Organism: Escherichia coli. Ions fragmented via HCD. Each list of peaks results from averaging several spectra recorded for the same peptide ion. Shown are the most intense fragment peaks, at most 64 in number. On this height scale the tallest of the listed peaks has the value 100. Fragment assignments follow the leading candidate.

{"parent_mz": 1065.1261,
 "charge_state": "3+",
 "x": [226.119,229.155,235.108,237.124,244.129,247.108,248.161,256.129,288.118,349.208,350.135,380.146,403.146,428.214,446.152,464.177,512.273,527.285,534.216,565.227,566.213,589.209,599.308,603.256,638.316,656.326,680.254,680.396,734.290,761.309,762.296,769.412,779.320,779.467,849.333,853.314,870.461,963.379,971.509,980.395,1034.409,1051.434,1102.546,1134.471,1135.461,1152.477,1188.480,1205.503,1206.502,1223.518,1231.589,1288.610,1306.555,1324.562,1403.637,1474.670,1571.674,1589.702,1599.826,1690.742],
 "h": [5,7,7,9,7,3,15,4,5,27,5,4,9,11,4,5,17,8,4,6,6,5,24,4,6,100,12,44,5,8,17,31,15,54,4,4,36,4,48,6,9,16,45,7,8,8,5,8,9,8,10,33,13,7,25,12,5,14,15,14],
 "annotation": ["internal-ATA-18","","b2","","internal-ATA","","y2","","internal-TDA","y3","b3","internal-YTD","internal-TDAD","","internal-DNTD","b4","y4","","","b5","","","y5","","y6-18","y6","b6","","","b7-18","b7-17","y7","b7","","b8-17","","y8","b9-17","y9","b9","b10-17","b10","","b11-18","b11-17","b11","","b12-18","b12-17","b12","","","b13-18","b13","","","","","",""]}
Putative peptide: YADNTDVSNATATYTDADGEM(ox)TTIGSYTTK
P(correct): 99%
Mods: oxidation on M21; Elemental formula: C132H201N33O57S; Matched intensity: 60%; Backbone bonds with an ion: 19 of 29